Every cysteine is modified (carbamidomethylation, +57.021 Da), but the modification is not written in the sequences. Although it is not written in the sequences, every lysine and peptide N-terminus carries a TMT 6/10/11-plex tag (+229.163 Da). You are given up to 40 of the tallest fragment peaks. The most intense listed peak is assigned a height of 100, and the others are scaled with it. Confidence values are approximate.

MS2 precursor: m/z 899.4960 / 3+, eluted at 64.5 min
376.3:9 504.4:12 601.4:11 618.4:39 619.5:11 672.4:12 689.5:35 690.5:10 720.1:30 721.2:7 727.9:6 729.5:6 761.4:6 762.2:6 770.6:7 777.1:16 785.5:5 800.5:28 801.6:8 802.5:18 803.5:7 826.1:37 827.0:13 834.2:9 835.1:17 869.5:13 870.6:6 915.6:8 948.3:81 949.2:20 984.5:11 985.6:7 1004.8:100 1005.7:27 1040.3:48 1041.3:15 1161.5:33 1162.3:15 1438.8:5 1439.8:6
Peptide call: LEPNSVDPEN[Deamidated]ITEILIANQK
Assignment confidence: 0.65
Runners-up: LEPN[Deamidated]SVDPENITEILIANQK [0.25]
The site of the modification is ambiguous.
Annotated peaks, taking the likeliest candidate:
mz,ion
376.3,y1
504.4,y2
601.4,y3-NH3
618.4,y3
619.5,y3 M+1
672.4,y4-NH3
689.5,y4
690.5,y4 M+1
720.1,b11++
761.4,b12-H2O++
785.5,y5-NH3
802.5,y5
803.5,y5 M+1
826.1,b13-H2O++
835.1,b13++
869.5,b6
870.6,b6 M+1
915.6,y6
948.3,b15++
984.5,b7
985.6,b7 M+1
1004.8,b16++
1040.3,b17++
1161.5,b19++
1438.8,b11

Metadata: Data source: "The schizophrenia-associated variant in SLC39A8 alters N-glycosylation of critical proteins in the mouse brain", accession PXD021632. Experimental condition: organism: Mus musculus; material: cerebral cortex; time: adult; extract: N-glycopeptides (HILIC and multi-lectin enrichment, PNGase F deglycosylated); fraction: 8. Proteins were subjected to digestion with trypsin. Mass spectrometer Orbitrap Fusion Lumos, fragmentation CID. Expect fragment mass errors of up to 0.5 m/z.